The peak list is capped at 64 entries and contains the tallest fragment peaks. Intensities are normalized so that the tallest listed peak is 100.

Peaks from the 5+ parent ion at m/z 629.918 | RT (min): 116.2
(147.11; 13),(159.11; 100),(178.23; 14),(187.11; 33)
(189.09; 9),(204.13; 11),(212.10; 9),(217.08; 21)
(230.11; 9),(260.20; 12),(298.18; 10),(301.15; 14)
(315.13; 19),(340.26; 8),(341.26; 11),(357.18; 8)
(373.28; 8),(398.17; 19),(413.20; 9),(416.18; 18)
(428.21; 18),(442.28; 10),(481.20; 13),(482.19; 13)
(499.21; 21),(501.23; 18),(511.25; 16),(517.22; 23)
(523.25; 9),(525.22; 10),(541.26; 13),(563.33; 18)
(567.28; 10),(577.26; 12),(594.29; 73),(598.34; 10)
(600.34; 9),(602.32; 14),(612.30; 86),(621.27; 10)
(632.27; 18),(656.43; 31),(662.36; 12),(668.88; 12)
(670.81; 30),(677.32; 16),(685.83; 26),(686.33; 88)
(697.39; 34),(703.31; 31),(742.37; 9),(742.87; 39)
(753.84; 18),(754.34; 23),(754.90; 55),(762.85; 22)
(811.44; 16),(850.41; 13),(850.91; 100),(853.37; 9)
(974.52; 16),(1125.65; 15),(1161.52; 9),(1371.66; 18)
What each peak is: 754.90 -> y14^2+, 697.39 -> y13^2+, 656.43 -> y6, 703.31 -> b7, 670.81 -> b13^2+, 754.34 -> b15-17^2+, 762.85 -> b15^2+, 632.27 -> b6, 753.84 -> b15-18^2+, 428.21 -> int(KDPS), 501.23 -> b5, 563.33 -> y10^2+, 811.44 -> y15^2+, 1125.65 -> y10, 301.15 -> b3, 147.11 -> y1, 668.88 -> y12^2+, 260.20 -> y2, 567.28 -> int(PEKDP), 298.18 -> int(PSL), 413.20 -> int(PSLD), 373.28 -> y3
Plausible peptides:
#1 GKDEAMAIGGHWSPSLDGPNPEKDPSVLIK | 0.90
Modifications: none; Elemental formula: C138H217N37O45S; Matched intensity: 31%; Backbone bonds with an ion: 14 of 29; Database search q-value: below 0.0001; Neutral mass: 3144.554 Da; Order not shown by the fragments: G1-D3, E4-A5, I8-S13, P14-S15, P19-N20, P21-D24, P25-V27

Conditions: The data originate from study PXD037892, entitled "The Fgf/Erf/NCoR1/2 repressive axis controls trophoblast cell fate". The sample was obtained from Mus musculus. Anti-FLAG M2 co-immunoprecipitation from nuclear extracts of Tbl1x-3xFlag trophoblast stem cells; on-bead trypsin/LysC digestion; nano RSLC coupled to Orbitrap Fusion Lumos or Q Exactive HF. Experimental condition: strain: TSGFP trophoblast stem cell line; material: trophoblast stem cells; genotype: Tbl1x-3xFlag overexpression; treatment: PD0325901; dose: 3 µM; extract: anti-FLAG co-immunoprecipitation of nuclear extract, on-bead digest; method: Orbitrap Fusion Lumos. Protein digestion was performed with trypsin. Precursors were fragmented using HCD.